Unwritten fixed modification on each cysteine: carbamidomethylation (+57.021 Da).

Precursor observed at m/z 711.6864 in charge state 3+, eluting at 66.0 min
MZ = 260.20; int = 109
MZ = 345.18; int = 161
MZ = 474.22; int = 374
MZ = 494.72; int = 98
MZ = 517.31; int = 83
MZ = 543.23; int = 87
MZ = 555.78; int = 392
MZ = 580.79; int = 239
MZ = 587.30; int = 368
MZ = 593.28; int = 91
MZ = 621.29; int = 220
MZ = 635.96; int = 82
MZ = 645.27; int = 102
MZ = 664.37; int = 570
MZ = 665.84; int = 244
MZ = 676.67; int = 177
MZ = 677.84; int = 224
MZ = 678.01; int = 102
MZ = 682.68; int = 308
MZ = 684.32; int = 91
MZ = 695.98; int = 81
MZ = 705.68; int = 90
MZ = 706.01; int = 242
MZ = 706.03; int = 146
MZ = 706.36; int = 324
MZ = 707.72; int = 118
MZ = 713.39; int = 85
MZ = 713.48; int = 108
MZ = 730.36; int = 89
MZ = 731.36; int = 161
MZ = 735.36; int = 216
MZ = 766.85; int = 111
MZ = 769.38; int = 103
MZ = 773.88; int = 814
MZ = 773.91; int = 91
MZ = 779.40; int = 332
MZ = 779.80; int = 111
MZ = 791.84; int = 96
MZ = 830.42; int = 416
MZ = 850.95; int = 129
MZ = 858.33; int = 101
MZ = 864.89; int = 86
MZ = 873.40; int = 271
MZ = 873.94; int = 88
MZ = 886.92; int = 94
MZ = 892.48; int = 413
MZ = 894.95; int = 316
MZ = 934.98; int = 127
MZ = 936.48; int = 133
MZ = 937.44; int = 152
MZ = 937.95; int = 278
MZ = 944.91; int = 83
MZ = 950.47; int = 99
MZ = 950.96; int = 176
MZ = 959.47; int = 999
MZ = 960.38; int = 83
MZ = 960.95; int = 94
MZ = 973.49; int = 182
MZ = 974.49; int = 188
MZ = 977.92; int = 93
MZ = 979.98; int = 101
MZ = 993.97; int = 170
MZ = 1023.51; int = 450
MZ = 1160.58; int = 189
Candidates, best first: {"SKEELSEGLHMIDFEQLK": 0.99}
Modified residues: none | Theoretical neutral mass: 2132.0460 Da | Matched intensity: 71% | Backbone bonds with an ion: 16 of 17 | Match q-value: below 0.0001 | Order taken from the database: G8-L9
Peak identities: y2+ at 260.20; b3+ at 345.18; b4+ at 474.22; y4+ at 517.31; b10++ at 555.78; y9++ at 580.79; b5+ at 587.30; b11++ at 621.29; y5+ at 664.37; y11++ at 665.84; b12++ at 677.84; y17+++ at 682.68; p-H2O+++ at 705.68; p-NH3+++ at 706.01; y12++ at 730.36; b13++ at 735.36; y13++ at 773.88; y6+ at 779.40; y14++ at 830.42; b15-NH3++ at 864.89; b15++ at 873.40; y7+ at 892.48; y15++ at 894.95; b16++ at 937.44; y16-H2O++ at 950.47; y16-NH3++ at 950.96; y16++ at 959.47; b9+ at 973.49; b9+ isotope at 974.49; b17++ at 993.97; y8+ at 1023.51; y9+ at 1160.58

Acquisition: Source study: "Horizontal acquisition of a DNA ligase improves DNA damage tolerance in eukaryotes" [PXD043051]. Sample source (organism): Adineta vaga. Recorded for this sample: material: whole animal soluble protein extract. Proteins were proteolysed with trypsin. Tandem mass spectra were obtained on timsTOF Pro.